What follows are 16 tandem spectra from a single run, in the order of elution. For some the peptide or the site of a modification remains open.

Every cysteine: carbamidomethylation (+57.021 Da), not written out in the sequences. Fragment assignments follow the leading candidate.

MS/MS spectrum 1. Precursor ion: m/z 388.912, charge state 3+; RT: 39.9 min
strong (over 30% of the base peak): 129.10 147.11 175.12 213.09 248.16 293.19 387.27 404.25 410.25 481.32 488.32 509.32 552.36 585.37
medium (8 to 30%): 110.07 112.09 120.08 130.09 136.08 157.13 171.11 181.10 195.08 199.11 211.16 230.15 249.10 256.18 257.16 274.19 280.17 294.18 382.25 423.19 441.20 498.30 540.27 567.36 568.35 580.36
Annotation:
immonium R-NH3 112.09
b2-NH3++ 120.08
internal-VA 171.11
y1+ 175.12
internal-PT-H2O 181.10
internal-PT 199.11
b2+ 256.18
y2-NH3+ 257.16
y2+ 274.19
y5++ 293.19
a4+ 382.25
y3+ 387.27
b4+ 410.25
a5+ 481.32
y4+ 488.32
b5+ 509.32
a6+ 552.36
y5-H2O+ 567.36
b6+ 580.36
y5+ 585.37
Sequence: RVPGVAPTLVR - confident, 99%
Matched intensity: 63%
From protein: Wilms tumor protein (WT1, P19544)

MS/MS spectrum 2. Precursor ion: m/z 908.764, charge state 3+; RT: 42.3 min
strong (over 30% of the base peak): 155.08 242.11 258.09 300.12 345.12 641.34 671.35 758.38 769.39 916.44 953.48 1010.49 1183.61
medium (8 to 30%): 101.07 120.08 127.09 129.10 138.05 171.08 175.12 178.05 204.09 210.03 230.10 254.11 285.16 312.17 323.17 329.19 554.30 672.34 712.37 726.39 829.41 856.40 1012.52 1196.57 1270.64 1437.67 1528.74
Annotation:
a1+ 101.07
y1+ 175.12
internal-SPG 242.11
y3-NH3+ 312.17
internal-PGPA 323.17
y3+ 329.19
internal-PCS 345.12
y7+ 671.35
y8+ 758.38
y9+ 829.41
y10+ 916.44
y11-NH3+ 1012.52
y13+ 1183.61
b13+ 1196.57
y14+ 1270.64
Sequence: QQSLGGSESPGPAPCSPGLSASPASSPGR with an M+1 precursor - fairly confident, 90%
Matched intensity: 48%
From protein: FHF complex subunit HOOK-interacting protein 1B (FHIP1B, Q8N612)

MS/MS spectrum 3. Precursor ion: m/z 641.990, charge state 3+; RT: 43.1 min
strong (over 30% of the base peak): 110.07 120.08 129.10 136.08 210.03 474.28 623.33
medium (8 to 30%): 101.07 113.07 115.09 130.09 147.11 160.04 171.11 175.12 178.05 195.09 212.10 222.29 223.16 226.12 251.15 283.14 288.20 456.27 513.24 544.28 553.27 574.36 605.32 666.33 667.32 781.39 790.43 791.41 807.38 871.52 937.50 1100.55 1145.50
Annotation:
immonium Q 101.07
immonium H 110.07
immonium F 120.08
y1-H2O+ 129.10
y1-NH3+ 130.09
immonium Y 136.08
y1+ 147.11
a2+ 223.16
b2+ 251.15
b5+ 553.27
y5+ 574.36
y7+ 790.43
b7-NH3+ 807.38
y8+ 937.50
y9+ 1100.55
Sequence: HLSSQN(deam)RYFSEADKIK - tentative, 45%; alternatively HLSSQNR(cit)YFSEADKIK - doubtful, 20%; alternatively HLSSQ(deam)NRYFSEADKIK - doubtful, 20%
From protein: Inosine-5'-monophosphate dehydrogenase 2 (IMPDH2, P12268)

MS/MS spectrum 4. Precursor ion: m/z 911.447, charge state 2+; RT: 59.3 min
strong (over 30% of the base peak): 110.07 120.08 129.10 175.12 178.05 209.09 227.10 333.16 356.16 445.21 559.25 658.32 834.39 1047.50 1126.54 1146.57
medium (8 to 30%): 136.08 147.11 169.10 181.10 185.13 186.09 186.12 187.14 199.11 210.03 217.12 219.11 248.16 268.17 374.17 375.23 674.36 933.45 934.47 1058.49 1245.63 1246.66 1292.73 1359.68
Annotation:
immonium F 120.08
y1+ 175.12
internal-AN 186.09
a2+ 217.12
internal-FA 219.11
b2-H2O+ 227.10
internal-FAN 333.16
b3-H2O+ 374.17
y3+ 375.23
b4-H2O+ 445.21
b5-H2O+ 559.25
b6-H2O+ 658.32
y6+ 674.36
y7+ 834.39
y8+ 933.45
y9+ 1047.50
y10+ 1146.57
y11+ 1245.63
y12+ 1359.68
Sequence: (ac)-TTFANVVNVCGNQSIR - confident, 99%
Matched intensity: 63%
From protein: Eosinophil cationic protein (RNASE3, P12724)

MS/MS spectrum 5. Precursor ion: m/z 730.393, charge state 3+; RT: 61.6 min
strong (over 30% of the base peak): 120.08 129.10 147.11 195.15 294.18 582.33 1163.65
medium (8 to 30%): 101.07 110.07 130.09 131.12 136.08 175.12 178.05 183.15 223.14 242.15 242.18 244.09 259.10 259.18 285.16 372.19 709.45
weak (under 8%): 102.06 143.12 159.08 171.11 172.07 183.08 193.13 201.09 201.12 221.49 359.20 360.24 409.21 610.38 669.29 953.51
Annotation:
a2+ 101.07
immonium E 102.06
immonium H 110.07
y1+ 175.12
b3+ 242.15
internal-SGN 259.10
internal-GNL 285.16
y3+ 360.24
internal-SGNL 372.19
y10++ 582.33
y5+ 610.38
y6+ 709.45
y8+ 953.51
y10+ 1163.65
Sequence: AGLQDASGNLVPLEDVHIKGR - fairly confident, 90%
Matched intensity: 35%
From protein: Protein mono-ADP-ribosyltransferase PARP4 (PARP4, Q9UKK3)

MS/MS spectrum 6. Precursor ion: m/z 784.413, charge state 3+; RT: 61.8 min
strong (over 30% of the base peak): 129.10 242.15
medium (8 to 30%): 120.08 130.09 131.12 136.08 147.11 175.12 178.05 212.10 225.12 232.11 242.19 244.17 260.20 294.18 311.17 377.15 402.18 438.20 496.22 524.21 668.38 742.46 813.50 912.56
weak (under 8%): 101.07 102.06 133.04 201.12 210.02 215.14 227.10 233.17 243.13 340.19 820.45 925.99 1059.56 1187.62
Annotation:
immonium Q 101.07
immonium E 102.06
y1-H2O+ 129.10
y1-NH3+ 130.09
immonium C(cam) 133.04
y1+ 147.11
b2-NH3+ 225.12
b2+ 242.15
y2+ 244.17
internal-VPN 311.17
internal-PEL 340.19
b3+ 402.18
internal-PNPE 438.20
y15++ 820.45
y17++ 925.99
y10+ 1059.56
y11+ 1187.62
Sequence: LQCVPNPELLQTEDSLKAAPK - fairly confident, 90%
Matched intensity: 50%
From protein: Protein VAC14 homolog (VAC14, Q08AM6)

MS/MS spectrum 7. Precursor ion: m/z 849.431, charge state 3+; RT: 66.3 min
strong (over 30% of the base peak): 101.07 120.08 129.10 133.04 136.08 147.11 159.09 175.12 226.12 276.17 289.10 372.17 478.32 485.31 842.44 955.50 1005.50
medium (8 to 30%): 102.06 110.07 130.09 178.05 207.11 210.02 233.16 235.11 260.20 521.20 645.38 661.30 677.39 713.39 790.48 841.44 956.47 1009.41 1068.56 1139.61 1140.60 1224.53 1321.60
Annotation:
immonium Q 101.07
immonium E 102.06
y1-H2O+ 129.10
y1-NH3+ 130.09
immonium C(cam) 133.04
immonium Y 136.08
y1+ 147.11
y2+ 260.20
y4+ 485.31
internal-YENN 521.20
y6+ 713.39
b8+ 841.44
y7+ 842.44
b9+ 955.50
y8+ 1005.50
b10+ 1068.56
b11+ 1139.61
Sequence: KALINGDENLACQIYENNPQLK with an M+1 precursor - fairly confident, 90%
Matched intensity: 48%
From protein: Ankyrin repeat and IBR domain-containing protein 1 (ANKIB1, Q9P2G1)

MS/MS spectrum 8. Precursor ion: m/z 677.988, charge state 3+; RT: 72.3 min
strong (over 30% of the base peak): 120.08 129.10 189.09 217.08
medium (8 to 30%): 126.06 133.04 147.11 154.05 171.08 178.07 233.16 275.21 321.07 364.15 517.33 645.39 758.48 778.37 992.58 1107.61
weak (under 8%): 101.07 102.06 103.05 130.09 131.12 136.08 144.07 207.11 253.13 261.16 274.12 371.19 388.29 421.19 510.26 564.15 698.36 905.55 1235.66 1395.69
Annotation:
immonium Q 101.07
immonium E 102.06
immonium F 120.08
y1-H2O+ 129.10
y1-NH3+ 130.09
immonium C(cam) 133.04
y1+ 147.11
a2+ 189.09
b2+ 217.08
internal-FL-CO 233.16
internal-FL 261.16
internal-LC 274.12
y2+ 275.21
internal-CC 321.07
b3+ 364.15
internal-LQE 371.19
y3+ 388.29
internal-FLC 421.19
y4+ 517.33
internal-CCQD 564.15
y5+ 645.39
y11++ 698.36
y6+ 758.48
y12++ 778.37
y7+ 905.55
y8+ 992.58
y9+ 1107.61
y10+ 1235.66
y11+ 1395.69
Sequence: SEFLCCQDSFLQEIKK - confident, 99%
Matched intensity: 82%
From protein: DNA-directed RNA polymerase III subunit RPC1 (POLR3A, O14802)

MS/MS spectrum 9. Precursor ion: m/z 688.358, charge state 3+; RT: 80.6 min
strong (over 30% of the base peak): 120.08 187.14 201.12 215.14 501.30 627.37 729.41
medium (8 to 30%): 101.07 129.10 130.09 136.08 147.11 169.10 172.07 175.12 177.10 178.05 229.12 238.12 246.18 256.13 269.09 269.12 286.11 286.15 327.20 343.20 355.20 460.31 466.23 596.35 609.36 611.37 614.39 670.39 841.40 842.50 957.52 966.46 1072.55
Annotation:
immonium F 120.08
y1-H2O+ 129.10
y1-NH3+ 130.09
y1+ 147.11
a2+ 187.14
internal-LS 201.12
b2+ 215.14
internal-DI 229.12
internal-PSA-H2O 238.12
y2+ 246.18
internal-PSA 256.13
internal-Q(deam)R 286.15
internal-PSAV 355.20
y5+ 501.30
y6+ 614.39
y7+ 729.41
y8+ 842.50
y9+ 957.52
y10+ 1072.55
Sequence: TLQ(deam)RLSSGFDDIDLPSAVK - tentative, 60%; alternatively TLQRLSSGFDDIDLPSAVK with an M+1 precursor - doubtful, 35%
From protein: Plakophilin-3 (PKP3, Q9Y446)

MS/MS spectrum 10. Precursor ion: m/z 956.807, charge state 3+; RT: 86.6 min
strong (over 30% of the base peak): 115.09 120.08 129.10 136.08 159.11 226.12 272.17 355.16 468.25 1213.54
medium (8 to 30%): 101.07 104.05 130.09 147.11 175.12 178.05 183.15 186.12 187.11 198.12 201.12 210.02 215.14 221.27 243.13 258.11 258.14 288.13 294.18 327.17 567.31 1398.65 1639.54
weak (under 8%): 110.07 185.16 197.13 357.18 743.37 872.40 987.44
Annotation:
immonium Q 101.07
immonium F 120.08
y1-H2O+ 129.10
y1-NH3+ 130.09
y1+ 147.11
internal-GK 186.12
a2+ 198.12
internal-EL-CO 215.14
b2+ 226.12
internal-EL 243.13
internal-QE 258.11
internal-VGT 258.14
y2+ 294.18
a3+ 327.17
b3+ 355.16
internal-QEV 357.18
b4+ 468.25
b5+ 567.31
y7+ 743.37
y9+ 987.44
y11+ 1213.54
y13+ 1398.65
Sequence: PQELVGTFIQQEVGKPEDEASGSFFK with an M+1 precursor - leaning, 65%; alternatively PQELVGTFIQ(deam)QEVGKPEDEASGSFFK - doubtful, 15%; alternatively PQELVGTFIQQ(deam)EVGKPEDEASGSFFK - doubtful, 10%
From protein: Protein transport protein Sec16A (SEC16A, O15027)

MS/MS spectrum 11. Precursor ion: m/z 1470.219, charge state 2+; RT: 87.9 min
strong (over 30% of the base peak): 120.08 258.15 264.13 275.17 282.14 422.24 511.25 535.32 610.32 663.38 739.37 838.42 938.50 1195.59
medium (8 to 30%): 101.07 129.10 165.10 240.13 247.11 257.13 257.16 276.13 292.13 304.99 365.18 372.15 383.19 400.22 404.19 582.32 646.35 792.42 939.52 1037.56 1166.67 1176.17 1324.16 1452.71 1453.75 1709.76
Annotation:
a1+ 101.07
immonium F 120.08
y1-H2O+ 129.10
internal-QQ 257.13
y2-H2O+ 257.16
y2-NH3+ 258.15
a2+ 264.13
y2+ 275.17
internal-FQ 276.13
internal-PPS 282.14
b2+ 292.13
b3-NH3+ 372.15
internal-PPST 383.19
internal-FQQ 404.19
y3+ 422.24
internal-PPSTQ 511.25
y4+ 535.32
internal-PPSTQV 610.32
y5-NH3+ 646.35
y5+ 663.38
y7+ 938.50
y8+ 1037.56
y24++ 1324.16
Sequence: QYPPSTQVEVQNDGAESAVFQQLFQK with an M+1 precursor - fairly confident, 90%
Matched intensity: 68%
From protein: Villin-1 (VIL1, P09327)

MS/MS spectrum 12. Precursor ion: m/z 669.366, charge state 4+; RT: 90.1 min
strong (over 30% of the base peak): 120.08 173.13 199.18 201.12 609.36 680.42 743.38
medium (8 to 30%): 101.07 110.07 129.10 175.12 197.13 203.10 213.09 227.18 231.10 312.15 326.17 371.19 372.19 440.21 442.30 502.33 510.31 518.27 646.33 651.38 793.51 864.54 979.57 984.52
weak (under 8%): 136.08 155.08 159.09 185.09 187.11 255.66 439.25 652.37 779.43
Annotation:
immonium Q 101.07
immonium H 110.07
y1+ 175.12
a2+ 199.18
b2+ 227.18
y4++ 255.66
internal-PDV 312.15
internal-DAIA 371.19
b4-H2O+ 439.25
internal-PDVQ 440.21
y4+ 510.31
y6+ 680.42
y7+ 793.51
y8+ 864.54
y9+ 979.57
Sequence: LLTEPDVQKVLDQDTDAIAVHVVR - fairly confident, 90%
Matched intensity: 33%
From protein: Neurobeachin-like protein 2 (NBEAL2, Q6ZNJ1)

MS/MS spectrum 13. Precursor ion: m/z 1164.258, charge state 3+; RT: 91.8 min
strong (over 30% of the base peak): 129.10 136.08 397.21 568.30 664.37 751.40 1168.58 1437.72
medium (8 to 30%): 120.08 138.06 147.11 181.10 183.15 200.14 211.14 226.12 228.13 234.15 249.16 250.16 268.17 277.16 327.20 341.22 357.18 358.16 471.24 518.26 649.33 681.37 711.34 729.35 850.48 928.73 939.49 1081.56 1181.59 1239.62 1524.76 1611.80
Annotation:
y1-H2O+ 129.10
immonium Y 136.08
y1+ 147.11
internal-PI-CO 183.15
internal-LN-CO 200.14
internal-PI 211.14
b2-H2O+ 226.12
internal-LN 228.13
y2+ 234.15
internal-LY-CO 249.16
internal-PGL 268.17
internal-LY 277.16
internal-ILN 341.22
internal-IED 358.16
y3+ 397.21
internal-PGLYS 518.26
internal-PIIED 568.30
y6+ 664.37
b6-H2O+ 711.34
b6+ 729.35
y7+ 751.40
y8+ 850.48
b8+ 939.49
y11+ 1081.56
y12+ 1168.58
b10+ 1181.59
y13+ 1239.62
y15+ 1437.72
y16+ 1524.76
y17+ 1611.80
Sequence: DKNNKEPIIEDILNLESSPTASGSSVSPGLYSK with an M+1 precursor - fairly confident, 85%; alternatively DKNNKEPIIEDILN(deam)LESSPTASGSSVSPGLYSK - doubtful, 5%
Matched intensity: 87%
From protein: Fermitin family homolog 1 (FERMT1, Q9BQL6)

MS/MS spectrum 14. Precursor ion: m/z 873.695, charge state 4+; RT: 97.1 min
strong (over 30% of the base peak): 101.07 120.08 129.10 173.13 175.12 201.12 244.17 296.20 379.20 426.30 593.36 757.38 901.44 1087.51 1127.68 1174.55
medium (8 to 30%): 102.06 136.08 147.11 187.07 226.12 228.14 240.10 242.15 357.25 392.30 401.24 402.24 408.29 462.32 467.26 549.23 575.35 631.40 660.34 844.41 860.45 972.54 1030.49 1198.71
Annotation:
immonium Q 101.07
immonium E 102.06
immonium F 120.08
a2+ 173.13
y1+ 175.12
internal-DA 187.07
b2+ 201.12
internal-PQ 226.12
internal-QV 228.14
internal-LQ 242.15
b3-H2O+ 296.20
y7++ 379.20
b4+ 401.24
y4+ 402.24
internal-PQLQ 467.26
y6+ 660.34
y7+ 757.38
y8+ 844.41
b16++ 860.45
y9+ 901.44
y10+ 1030.49
y11+ 1087.51
y12+ 1174.55
Sequence: LSLSPALQDALHTFPQLQVEQSGEGSPEEGAVR with an M+1 precursor - fairly confident, 90%
Matched intensity: 60%
From protein: Proline-rich protein 12 (PRR12, Q9ULL5)

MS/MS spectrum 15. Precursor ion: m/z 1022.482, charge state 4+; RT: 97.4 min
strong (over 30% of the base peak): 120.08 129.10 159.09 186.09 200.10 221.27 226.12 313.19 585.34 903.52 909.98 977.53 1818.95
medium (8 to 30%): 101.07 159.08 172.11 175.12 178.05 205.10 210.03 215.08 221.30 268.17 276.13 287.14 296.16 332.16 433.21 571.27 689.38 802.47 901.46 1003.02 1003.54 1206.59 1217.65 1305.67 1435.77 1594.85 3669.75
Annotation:
a1+ 101.07
immonium F 120.08
y1-H2O+ 129.10
immonium W 159.09
a2+ 172.11
internal-GQ 186.09
b2+ 200.10
internal-PQ 226.12
internal-AGF 276.13
internal-QTG 287.14
b3-NH3+ 296.16
b3+ 313.19
internal-GFLD 433.21
y6+ 689.38
y7+ 802.47
y17-NH3++ 901.46
y8+ 903.52
y17++ 909.98
y18++ 1003.02
y11+ 1217.65
y13+ 1435.77
y17+ 1818.95
Sequence: QAIDDDCNQTGQMTAGFLDWPQGTFASQVTLEGDKLK with an M+1 precursor - fairly confident, 90%
Matched intensity: 65%
From protein: Electron transfer flavoprotein subunit beta (ETFB, P38117)

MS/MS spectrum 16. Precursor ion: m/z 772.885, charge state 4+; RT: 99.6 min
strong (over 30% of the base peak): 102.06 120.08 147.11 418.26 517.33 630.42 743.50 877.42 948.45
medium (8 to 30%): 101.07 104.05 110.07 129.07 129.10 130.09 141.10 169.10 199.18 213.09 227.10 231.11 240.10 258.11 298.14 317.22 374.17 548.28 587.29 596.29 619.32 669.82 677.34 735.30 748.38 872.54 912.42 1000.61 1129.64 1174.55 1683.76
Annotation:
immonium Q 101.07
immonium E 102.06
immonium M 104.05
immonium H 110.07
immonium F 120.08
y1-H2O+ 129.10
y1-NH3+ 130.09
internal-AP-CO 141.10
y1+ 147.11
internal-AP 169.10
internal-PE 227.10
internal-EQ-H2O 240.10
internal-EQ 258.11
internal-EAP 298.14
y3+ 317.22
internal-PEF 374.17
y4+ 418.26
y5+ 517.33
internal-PIHAE 548.28
internal-PIHAEA 619.32
y6+ 630.42
y7+ 743.50
y8+ 872.54
y9+ 1000.61
y10+ 1129.64
Sequence: (carb)-QFAPIHAEAPEFMEMSVEQEILVTGIK with an M+1 precursor - fairly confident, 90%
Matched intensity: 74%
From protein: ATP synthase F(1) complex subunit beta, mitochondrial (ATP5F1B, P06576)

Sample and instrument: Taxonomy: Homo sapiens. Conditions of this sample: material: colon tissue; method: LC-MS/MS, Q Exactive HF. The proteins were cleaved with trypsin. The spectra were recorded with HCD fragmentation.